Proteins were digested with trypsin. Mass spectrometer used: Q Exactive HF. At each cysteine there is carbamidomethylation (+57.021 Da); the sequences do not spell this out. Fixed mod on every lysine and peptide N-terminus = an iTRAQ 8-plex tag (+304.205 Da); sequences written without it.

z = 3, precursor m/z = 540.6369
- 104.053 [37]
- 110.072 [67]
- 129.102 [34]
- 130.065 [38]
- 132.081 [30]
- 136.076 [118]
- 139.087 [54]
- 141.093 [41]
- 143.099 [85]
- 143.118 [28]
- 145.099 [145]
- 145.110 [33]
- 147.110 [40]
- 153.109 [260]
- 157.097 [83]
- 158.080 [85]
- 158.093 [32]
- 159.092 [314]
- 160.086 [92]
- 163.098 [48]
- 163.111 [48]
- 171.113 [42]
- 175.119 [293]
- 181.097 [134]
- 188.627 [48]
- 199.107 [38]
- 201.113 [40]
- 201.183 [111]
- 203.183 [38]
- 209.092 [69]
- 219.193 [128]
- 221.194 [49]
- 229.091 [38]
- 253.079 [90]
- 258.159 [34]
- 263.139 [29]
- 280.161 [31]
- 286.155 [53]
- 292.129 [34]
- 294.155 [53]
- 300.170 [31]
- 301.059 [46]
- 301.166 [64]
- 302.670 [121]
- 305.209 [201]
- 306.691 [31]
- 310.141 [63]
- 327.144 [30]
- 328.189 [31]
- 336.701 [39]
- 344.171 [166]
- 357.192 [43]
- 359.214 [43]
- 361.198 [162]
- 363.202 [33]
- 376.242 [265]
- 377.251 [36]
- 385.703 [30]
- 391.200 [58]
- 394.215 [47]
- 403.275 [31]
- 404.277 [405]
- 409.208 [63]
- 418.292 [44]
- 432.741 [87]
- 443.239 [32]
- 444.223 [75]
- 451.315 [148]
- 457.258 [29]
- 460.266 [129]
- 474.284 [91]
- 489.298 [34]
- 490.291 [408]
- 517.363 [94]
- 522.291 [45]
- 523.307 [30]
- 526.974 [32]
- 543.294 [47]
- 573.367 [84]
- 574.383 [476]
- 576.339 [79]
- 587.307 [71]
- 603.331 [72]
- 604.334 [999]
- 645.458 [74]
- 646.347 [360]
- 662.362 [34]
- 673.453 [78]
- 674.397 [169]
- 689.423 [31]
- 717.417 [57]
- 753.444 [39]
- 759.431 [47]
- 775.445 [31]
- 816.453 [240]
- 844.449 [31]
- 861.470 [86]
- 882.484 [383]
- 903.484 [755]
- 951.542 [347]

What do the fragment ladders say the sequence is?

Neutral mass 1618.889 Da (precursor m/z 540.6369, 3+).

The y ladder begins at 19.018 (water plus a proton) and is read from the C-terminus:
y1 175.119: +156.101 = R
y2 361.198: +186.079 = W
y3 460.266: +99.068 = V
y4 646.347: +186.081 = W
y5 759.431: +113.084 = L/I
y6 816.453: +57.022 = G
y7 903.484: +87.031 = S
Gap between the last y ion and the whole peptide (MH+): 716.41 = a gap (residues unknown)

b-ion series, N-terminus onward, starting at 1.007 (a proton):
b2 490.291: +489.284 = perhaps A + N, or G + Q, after taking off the terminal +304.21 (order unknown)
b3 604.334: +114.043 = N
b4 717.417: +113.083 = L/I
b6 861.470: +144.053 = perhaps G + S (order unknown)

Putting the steps together: {489.284}NLSGLWVWR. This is not a full sequence. Any L could be I.

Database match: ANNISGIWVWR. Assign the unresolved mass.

[+304.2054]-AN weighs 489.285, for the gap of 489.284.
The peptide's calculated mass is 1618.889 Da.

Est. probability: 99%
Assigned peaks: 143.118 -> int(GI-CO); 158.093 -> y1-NH3; 159.092 -> immonium W; 171.113 -> int(GI); 175.119 -> y1; 229.091 -> int(NN); 258.159 -> int(WV-CO); 286.155 -> int(WV); 300.170 -> int(IW); 344.171 -> y2-NH3; 357.192 -> int(GIW); 361.198 -> y2; 443.239 -> y3-NH3; 444.223 -> int(SGIW); 460.266 -> y3; 490.291 -> b2; 576.339 -> a3; 587.307 -> b3-NH3; 604.334 -> b3; 646.347 -> y4; 689.423 -> a4; 717.417 -> b4; 759.431 -> y5; 816.453 -> y6; 844.449 -> b6-NH3; 861.470 -> b6; 903.484 -> y7